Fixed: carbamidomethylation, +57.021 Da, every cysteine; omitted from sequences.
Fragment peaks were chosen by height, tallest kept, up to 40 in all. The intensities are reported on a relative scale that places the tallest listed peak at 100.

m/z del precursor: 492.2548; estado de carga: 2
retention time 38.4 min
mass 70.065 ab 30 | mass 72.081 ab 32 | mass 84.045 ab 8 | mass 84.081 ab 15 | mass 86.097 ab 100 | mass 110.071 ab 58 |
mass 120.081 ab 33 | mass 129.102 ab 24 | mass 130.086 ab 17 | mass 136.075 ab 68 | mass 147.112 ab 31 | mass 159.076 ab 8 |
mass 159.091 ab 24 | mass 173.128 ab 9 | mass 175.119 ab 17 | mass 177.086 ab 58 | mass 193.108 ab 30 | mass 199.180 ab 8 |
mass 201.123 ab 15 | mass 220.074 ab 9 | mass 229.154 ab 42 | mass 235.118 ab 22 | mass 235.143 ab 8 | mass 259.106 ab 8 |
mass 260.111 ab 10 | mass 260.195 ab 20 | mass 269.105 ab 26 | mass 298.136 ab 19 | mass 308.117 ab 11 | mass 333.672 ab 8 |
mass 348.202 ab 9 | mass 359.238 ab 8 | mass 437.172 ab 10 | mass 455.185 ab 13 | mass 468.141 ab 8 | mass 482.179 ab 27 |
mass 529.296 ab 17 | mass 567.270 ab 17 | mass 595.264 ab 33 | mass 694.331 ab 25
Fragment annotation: 70.065 Imm-P; 72.081 Imm-V; 86.097 Imm-L/I; 110.071 Imm-H; 159.076 y2-H2O; 173.128 int LS-CO; 177.086 y2; 201.123 int LS; 220.074 a2; 235.118 int PH; 298.136 b5++; 348.202 int PHL; 482.179 b4; 567.270 a5; 595.264 b5; 694.331 b6
Putative IDs: {"CSPHLVLSA": 0.95}
Mods: only the fixed ones
Formula: C42H70N12O13S
Calculated monoisotopic mass: 982.4906 Da
Error: +4.5 ppm
Cleavages seen: 4 of 8
Protein match: Hemopexin (HPX, P02790)
Organism: Homo sapiens
Neutral mass: 982.495 Da
Specificity: one end was not made by the enzyme

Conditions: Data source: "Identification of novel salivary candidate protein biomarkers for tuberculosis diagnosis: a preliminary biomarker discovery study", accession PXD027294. In terms of species, the sample is from Homo sapiens. The sample: material: saliva. Digest: trypsin. Instrument = Q Exactive; fragmentation = HCD.